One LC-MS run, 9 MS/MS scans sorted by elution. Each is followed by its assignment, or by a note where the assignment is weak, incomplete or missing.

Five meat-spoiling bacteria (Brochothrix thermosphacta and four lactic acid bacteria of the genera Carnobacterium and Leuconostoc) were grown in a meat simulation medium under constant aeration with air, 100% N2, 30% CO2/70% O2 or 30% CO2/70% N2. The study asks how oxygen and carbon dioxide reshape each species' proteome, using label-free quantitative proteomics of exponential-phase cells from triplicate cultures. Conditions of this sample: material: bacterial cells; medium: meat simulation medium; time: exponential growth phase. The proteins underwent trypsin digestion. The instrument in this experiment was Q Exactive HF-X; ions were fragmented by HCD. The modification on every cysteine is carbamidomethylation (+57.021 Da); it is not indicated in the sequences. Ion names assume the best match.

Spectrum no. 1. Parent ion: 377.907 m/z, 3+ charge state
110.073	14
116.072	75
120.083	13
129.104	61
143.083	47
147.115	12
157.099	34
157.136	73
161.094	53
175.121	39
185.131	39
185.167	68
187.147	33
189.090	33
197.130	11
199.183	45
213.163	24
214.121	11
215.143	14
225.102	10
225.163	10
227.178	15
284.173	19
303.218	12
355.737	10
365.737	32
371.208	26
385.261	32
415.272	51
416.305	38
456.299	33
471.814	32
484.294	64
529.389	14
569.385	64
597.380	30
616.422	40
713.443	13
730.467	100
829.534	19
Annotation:
* 175.121 = y1
* 303.218 = y2
* 416.305 = y3
* 529.389 = y4
* 616.422 = y5
* 730.467 = y6
* 365.737 = y6²⁺
* 829.534 = y7
* 415.272 = y7²⁺
* 471.814 = y8²⁺
* 189.090 = b2
* 713.443 = y6-NH3
* 161.094 = a2
Best candidate: STLVNSILKR as its M+1 isotope
Certainty: firm

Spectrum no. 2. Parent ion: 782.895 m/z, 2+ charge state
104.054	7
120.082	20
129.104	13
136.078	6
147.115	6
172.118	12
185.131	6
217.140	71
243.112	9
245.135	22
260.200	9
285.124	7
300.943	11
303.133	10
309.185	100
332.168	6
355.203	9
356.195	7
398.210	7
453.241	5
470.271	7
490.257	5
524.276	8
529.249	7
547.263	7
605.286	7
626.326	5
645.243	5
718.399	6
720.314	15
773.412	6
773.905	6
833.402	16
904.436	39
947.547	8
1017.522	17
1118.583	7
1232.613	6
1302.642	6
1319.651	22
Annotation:
* 147.115 = y1
* 260.200 = y2
* 490.257 = y4
* 605.286 = y5
* 720.314 = y6
* 833.402 = y7
* 904.436 = y8
* 1017.522 = y9
* 1232.613 = y11
* 1319.651 = y12
* 245.135 = b2
* 332.168 = b3
* 547.263 = b5
* 129.104 = y1-H2O
* 529.249 = b5-H2O
* 217.140 = a2
* 185.131 = internal-IA
* 285.124 = internal-SNT-H2O
* 303.133 = internal-SNT
* 104.054 = M immonium
Best candidate: MISNTIAIDDDDLK as its M+1 isotope
Certainty: firm

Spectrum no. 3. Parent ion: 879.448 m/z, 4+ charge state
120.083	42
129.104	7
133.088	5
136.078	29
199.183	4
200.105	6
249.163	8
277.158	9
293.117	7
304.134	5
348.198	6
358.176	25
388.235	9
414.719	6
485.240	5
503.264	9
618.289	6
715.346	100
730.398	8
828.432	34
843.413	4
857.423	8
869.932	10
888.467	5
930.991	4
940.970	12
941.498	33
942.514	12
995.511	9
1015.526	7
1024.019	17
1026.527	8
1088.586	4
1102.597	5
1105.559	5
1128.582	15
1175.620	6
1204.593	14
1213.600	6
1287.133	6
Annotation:
* 388.235 = y4
* 503.264 = y5
* 618.289 = y6
* 715.346 = y7
* 358.176 = y7²⁺
* 828.432 = y8
* 414.719 = y8²⁺
* 1088.586 = y10
* 1175.620 = y11
* 277.158 = b2
* 348.198 = b3
* 930.991 = b18²⁺
* 995.511 = b19²⁺
* 1024.019 = b20²⁺
* 1105.559 = b21²⁺
* 1213.600 = b23²⁺
* 1287.133 = b24²⁺
* 1204.593 = b23-H2O²⁺
* 249.163 = a2
* 200.105 = internal-AQ
* 293.117 = internal-YE
* 120.083 = F immonium
* 136.078 = Y immonium
Best candidate: IYATTDKAQGALKNEANAEGYESFIIPDDVGGR as its M+1 isotope
Certainty: good

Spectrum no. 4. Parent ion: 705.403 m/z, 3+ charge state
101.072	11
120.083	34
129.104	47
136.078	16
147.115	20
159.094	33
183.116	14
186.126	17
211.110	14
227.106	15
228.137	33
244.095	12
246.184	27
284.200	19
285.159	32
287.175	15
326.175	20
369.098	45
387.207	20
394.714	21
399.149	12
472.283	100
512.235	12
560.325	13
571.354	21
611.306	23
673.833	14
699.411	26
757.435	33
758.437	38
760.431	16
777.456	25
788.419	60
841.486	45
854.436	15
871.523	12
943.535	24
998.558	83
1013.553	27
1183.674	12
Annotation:
* 560.325 = y6
* 788.419 = y8
* 394.714 = y8²⁺
* 998.558 = y10
* 1183.674 = y12
* 699.411 = y14²⁺
* 777.456 = y16²⁺
* 841.486 = y18²⁺
* 943.535 = y20²⁺
* 228.137 = b2
* 285.159 = b3
* 211.110 = b2-NH3
* 287.175 = internal-TGK
* 120.083 = F immonium
Best candidate: LNGFGAGVLTGKPIPMGGSLAR as its M+1 isotope
Certainty: good

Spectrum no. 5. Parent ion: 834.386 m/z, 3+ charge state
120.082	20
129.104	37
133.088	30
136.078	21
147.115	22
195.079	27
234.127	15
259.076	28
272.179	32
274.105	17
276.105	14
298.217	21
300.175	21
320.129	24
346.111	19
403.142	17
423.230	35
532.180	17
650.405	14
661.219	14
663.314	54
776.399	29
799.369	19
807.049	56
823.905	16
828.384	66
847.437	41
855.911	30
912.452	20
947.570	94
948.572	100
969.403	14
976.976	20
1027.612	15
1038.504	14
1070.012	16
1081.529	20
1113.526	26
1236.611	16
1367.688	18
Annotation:
* 147.115 = y1
* 799.369 = y13²⁺
* 855.911 = y14²⁺
* 912.452 = y15²⁺
* 976.976 = y16²⁺
* 1070.012 = y18²⁺
* 1113.526 = y19²⁺
* 276.105 = b2
* 129.104 = y1-H2O
* 259.076 = b2-NH3
* 346.111 = b3-NH3
* 532.180 = b5-NH3
* 661.219 = b6-NH3
* 828.384 = prec-H2O³⁺
* 274.105 = internal-SGE
Best candidate: QM(+15.99)SGEEILEEEIKEAQEM(+31.99)AMK
Certainty: speculative
Alternative assignments: QM(+15.99)SGEEILEEEIKEAQEMAM(+31.99)K - speculative

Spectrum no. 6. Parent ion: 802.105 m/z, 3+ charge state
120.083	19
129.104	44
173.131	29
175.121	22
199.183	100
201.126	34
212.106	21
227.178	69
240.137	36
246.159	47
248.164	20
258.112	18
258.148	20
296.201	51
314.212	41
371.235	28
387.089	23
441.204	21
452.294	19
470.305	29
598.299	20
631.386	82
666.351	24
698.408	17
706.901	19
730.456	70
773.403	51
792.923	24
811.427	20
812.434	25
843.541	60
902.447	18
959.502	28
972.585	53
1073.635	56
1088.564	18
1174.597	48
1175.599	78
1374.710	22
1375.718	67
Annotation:
* 175.121 = y1
* 631.386 = y5
* 730.456 = y6
* 843.541 = y7
* 972.585 = y8
* 1073.635 = y9
* 706.901 = y12²⁺
* 258.148 = b2
* 371.235 = b3
* 470.305 = b4
* 1088.564 = b9
* 240.137 = b2-H2O
* 452.294 = b4-H2O
* 296.201 = internal-LVT-H2O
* 314.212 = internal-LVT
* 120.083 = F immonium
Best candidate: EKIVFVDCPNQTELVTEILR as its M+1 isotope
Certainty: firm

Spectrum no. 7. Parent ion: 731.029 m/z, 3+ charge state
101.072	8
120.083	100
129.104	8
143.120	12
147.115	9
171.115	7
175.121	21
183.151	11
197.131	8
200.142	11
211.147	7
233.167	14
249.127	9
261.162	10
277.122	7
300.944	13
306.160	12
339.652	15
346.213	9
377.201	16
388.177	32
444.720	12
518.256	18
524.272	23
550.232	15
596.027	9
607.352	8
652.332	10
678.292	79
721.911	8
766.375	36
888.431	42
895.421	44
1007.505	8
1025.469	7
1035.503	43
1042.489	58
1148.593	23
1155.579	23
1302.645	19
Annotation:
* 175.121 = y1
* 306.160 = y2
* 377.201 = y3
* 524.272 = y4
* 652.332 = y5
* 766.375 = y6
* 895.421 = y7
* 1042.489 = y8
* 1155.579 = y9
* 1302.645 = y10
* 550.232 = b4
* 678.292 = b5
* 339.652 = b5²⁺
* 388.177 = b6²⁺
* 888.431 = b7
* 444.720 = b7²⁺
* 1035.503 = b8
* 518.256 = b8²⁺
* 1148.593 = b9
* 1025.469 = y8-NH3
* 1007.505 = a8
* 183.151 = internal-PL-CO
* 211.147 = internal-PL
* 233.167 = internal-LF-CO
* 249.127 = internal-FE-CO
* 261.162 = internal-LF
* 277.122 = internal-FE
* 101.072 = Q immonium
* 120.083 = F immonium
Best candidate: DRYDQPLFLFENQFAMR as its M+1 isotope
Certainty: firm

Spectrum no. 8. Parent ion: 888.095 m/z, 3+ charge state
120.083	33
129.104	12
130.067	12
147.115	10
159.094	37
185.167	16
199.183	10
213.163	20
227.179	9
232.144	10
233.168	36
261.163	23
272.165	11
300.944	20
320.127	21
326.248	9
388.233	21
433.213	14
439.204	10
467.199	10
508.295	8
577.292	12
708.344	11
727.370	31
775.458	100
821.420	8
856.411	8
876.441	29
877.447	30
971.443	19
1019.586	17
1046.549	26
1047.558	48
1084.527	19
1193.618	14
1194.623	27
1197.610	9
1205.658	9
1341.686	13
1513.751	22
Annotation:
* 232.144 = y2
* 508.295 = y4
* 775.458 = y7
* 388.233 = y7²⁺
* 1019.586 = y9
* 1205.658 = y10
* 159.094 = W immonium
Best candidate: GTEDEIHMENWNWMLPGLIYGR as its M+1 isotope
Certainty: tentative

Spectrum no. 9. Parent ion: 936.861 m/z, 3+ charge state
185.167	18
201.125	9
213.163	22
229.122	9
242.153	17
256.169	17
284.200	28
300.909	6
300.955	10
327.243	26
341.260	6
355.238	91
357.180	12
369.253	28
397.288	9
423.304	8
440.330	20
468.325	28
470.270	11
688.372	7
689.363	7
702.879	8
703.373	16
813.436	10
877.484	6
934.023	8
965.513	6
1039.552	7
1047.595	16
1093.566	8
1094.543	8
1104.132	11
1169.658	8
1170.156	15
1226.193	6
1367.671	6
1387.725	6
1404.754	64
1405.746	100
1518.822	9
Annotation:
* 813.436 = y13²⁺
* 877.484 = y14²⁺
* 934.023 = y15²⁺
* 1047.595 = y17²⁺
* 1104.132 = y18²⁺
* 1169.658 = y19²⁺
* 1226.193 = y20²⁺
* 229.122 = b2
* 357.180 = b3
* 470.270 = b4
* 201.125 = a2
* 1170.156 = y19²⁺+i
Best candidate: DLQLMINLLKPTYFIPVQGEYRR as its M+1 isotope
Certainty: good